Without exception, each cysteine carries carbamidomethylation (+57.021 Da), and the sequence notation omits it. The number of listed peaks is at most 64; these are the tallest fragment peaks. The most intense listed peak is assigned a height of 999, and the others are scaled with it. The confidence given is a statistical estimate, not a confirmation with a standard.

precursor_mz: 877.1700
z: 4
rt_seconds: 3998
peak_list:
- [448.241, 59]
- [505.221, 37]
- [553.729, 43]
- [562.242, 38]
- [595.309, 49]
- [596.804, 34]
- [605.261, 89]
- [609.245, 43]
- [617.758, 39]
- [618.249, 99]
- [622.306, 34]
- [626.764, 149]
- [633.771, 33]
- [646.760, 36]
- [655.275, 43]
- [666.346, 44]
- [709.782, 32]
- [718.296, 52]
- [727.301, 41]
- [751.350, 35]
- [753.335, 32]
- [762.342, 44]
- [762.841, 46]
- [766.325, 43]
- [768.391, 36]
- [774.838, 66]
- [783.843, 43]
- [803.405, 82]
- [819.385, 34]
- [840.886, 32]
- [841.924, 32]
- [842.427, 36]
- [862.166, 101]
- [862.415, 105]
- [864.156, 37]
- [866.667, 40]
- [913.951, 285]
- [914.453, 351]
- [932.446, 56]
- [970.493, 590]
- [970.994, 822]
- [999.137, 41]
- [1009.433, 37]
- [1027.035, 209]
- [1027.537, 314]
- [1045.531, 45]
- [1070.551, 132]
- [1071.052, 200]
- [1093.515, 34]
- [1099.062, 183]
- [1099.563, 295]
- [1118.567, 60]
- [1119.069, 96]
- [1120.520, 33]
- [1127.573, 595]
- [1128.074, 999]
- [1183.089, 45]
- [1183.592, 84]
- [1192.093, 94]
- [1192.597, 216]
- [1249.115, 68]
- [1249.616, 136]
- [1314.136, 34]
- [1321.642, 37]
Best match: (carb)-GKHQQEEENEGGSILSGFTLEFLEHAFSVDK (prob. 0.60)
What each peak is:
| m/z | ion |
|---|---|
| 448.241 | y4 |
| 505.221 | b8++ |
| 553.729 | b9-NH3++ |
| 562.242 | b9++ |
| 595.309 | y5 |
| 596.804 | y10++ |
| 617.758 | b10-H2O++ |
| 618.249 | b10-NH3++ |
| 622.306 | b5 |
| 626.764 | b10++ |
| 646.760 | b11-NH3++ |
| 655.275 | b11++ |
| 666.346 | y6 |
| 718.296 | b13-H2O++ |
| 727.301 | b13++ |
| 751.350 | b6 |
| 768.391 | y13++ |
| 774.838 | b14-H2O++ |
| 783.843 | b14++ |
| 803.405 | y7 |
| 841.924 | y14++ |
| 842.427 | y14++ M+1 |
| 913.951 | y16++ |
| 914.453 | y16++ M+1 |
| 932.446 | y8 |
| 970.493 | y17++ |
| 970.994 | y17++ M+1 |
| 1009.433 | b8 |
| 1027.035 | y18++ |
| 1027.537 | y18++ M+1 |
| 1045.531 | y9 |
| 1070.551 | y19++ |
| 1071.052 | y19++ M+1 |
| 1099.062 | y20++ |
| 1099.563 | y20++ M+1 |
| 1118.567 | y21-H2O++ |
| 1119.069 | y21-NH3++ |
| 1120.520 | b30+++ |
| 1127.573 | y21++ |
| 1128.074 | y21++ M+1 |
| 1183.089 | y22-H2O++ |
| 1183.592 | y22-NH3++ |
| 1192.093 | y22++ |
| 1192.597 | y10 |
| 1249.115 | y23++ |
| 1249.616 | y23++ M+1 |
| 1321.642 | y11 |

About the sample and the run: Protease for the digest: trypsin. Spectra were acquired by CID fragmentation; the instrument was LTQ Orbitrap.